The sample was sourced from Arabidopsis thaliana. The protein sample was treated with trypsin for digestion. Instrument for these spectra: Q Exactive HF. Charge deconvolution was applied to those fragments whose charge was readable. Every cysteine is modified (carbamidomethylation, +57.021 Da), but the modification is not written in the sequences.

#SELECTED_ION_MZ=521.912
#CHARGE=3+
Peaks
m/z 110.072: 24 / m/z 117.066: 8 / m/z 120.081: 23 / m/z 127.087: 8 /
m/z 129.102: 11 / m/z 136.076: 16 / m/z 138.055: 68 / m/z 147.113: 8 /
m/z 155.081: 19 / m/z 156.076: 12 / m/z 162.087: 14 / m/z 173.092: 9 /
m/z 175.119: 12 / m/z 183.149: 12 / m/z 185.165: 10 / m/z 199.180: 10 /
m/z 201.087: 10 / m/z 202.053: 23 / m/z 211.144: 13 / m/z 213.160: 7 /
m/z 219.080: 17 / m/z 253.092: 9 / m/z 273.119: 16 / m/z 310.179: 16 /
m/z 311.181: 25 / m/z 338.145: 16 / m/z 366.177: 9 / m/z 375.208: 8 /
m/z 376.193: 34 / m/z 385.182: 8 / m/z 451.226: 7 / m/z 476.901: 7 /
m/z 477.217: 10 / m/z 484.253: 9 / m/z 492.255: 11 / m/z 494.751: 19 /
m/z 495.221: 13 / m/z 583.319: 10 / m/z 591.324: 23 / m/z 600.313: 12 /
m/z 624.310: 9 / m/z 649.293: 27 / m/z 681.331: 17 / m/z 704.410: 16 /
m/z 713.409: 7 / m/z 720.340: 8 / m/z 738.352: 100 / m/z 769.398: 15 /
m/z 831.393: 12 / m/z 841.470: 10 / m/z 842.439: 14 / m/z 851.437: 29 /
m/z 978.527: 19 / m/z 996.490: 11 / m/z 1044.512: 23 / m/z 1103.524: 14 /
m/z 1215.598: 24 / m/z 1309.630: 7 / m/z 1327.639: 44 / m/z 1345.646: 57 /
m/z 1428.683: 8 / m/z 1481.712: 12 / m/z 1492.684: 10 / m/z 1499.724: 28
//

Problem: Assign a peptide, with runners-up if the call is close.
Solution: AM(ox)ELDHLGGTFGGSR
Match probability: 99%

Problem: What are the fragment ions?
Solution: y8+ at 738.35; y13+ at 1345.65; y13-H2O+ at 1327.64; y4+ at 376.19; y9+ at 851.44; b6-CH4SO+ at 649.29; immonium H at 110.07; immonium F at 120.08; b2-CH4SO+ at 155.08; y10++ at 494.75; b2+ at 219.08; y7+ at 681.33; y11+ at 1103.52; internal ELDH at 495.22; y1+ at 175.12; y14+ at 1492.68; internal LDH at 366.18; y6+ at 624.31; y14-CH4SO+ at 1428.68; y8-H2O+ at 720.34

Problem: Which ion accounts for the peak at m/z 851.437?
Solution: Peak at m/z 851.437, assigned y9+: the last 9 residues (LGGTFGGSR), charge 1+.

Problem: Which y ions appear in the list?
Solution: y1, y4, y6, y7, y8, y9, y10, y11, y13 and y14.

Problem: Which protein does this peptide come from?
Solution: Pre-mRNA-splicing factor 38 (PRP38, Q8LB54), residues 51 to 65; number of other genes with the same peptide: 1.

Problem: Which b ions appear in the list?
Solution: b2.